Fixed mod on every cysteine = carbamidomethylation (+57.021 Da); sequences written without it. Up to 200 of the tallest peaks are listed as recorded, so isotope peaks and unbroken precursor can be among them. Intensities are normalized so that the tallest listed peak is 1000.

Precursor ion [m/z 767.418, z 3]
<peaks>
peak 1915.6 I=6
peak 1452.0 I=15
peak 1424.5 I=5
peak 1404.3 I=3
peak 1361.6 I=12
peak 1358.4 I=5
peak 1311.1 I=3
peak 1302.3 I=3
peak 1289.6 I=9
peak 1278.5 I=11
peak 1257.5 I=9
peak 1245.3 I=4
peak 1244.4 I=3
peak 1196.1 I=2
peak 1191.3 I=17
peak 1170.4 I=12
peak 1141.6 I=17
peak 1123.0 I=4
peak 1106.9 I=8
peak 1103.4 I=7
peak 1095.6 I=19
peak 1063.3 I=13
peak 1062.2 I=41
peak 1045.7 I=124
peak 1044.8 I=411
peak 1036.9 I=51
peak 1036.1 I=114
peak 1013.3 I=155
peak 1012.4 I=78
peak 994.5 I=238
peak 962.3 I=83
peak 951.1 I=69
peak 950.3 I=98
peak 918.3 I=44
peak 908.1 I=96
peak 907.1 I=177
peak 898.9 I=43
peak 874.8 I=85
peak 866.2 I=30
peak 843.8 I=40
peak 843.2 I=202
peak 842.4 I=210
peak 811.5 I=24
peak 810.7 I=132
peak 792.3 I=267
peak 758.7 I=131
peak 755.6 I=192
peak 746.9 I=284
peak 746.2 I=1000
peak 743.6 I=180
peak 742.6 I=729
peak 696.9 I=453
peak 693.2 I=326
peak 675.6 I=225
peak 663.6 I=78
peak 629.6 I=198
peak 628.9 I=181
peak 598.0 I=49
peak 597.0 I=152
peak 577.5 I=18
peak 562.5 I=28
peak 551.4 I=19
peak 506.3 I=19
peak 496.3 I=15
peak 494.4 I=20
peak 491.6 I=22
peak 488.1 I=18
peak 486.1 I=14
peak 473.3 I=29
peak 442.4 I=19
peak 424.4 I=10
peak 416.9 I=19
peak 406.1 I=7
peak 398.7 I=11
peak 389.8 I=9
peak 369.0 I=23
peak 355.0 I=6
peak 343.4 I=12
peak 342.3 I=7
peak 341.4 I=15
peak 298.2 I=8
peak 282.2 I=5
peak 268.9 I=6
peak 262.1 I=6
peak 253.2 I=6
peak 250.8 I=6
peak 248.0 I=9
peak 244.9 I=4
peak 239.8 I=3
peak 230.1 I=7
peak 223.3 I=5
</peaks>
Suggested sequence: IVTSSETVVKPM[Oxidation]TRPQAVNAR (confidence 0.99)
Mods: oxidation on M12
Explained intensity: 45%
Peak annotations: b_11-H2O++ 562.5 | y_11++ 628.9 | y_12++ 693.2 | y_19+++ 696.9 | y_13++ 742.6 | y_7 755.6 | y_14++ 792.3 | y_15++ 842.4 | y_16++ 907.1 | y_17++ 950.3 | y_9-H2O or y_18++ 994.5 | y_9 1012.4 | y_19++ 1044.8

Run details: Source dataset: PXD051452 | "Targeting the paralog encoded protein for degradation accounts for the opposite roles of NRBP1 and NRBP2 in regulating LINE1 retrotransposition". The sample was taken from Homo sapiens. Conditions of this sample: strain: MCF-7; material: cells; extract: immunoprecipitate, in-gel trypsin digest. For digestion, trypsin was used. Low-resolution MS/MS; allow 0.5 m/z on fragment masses.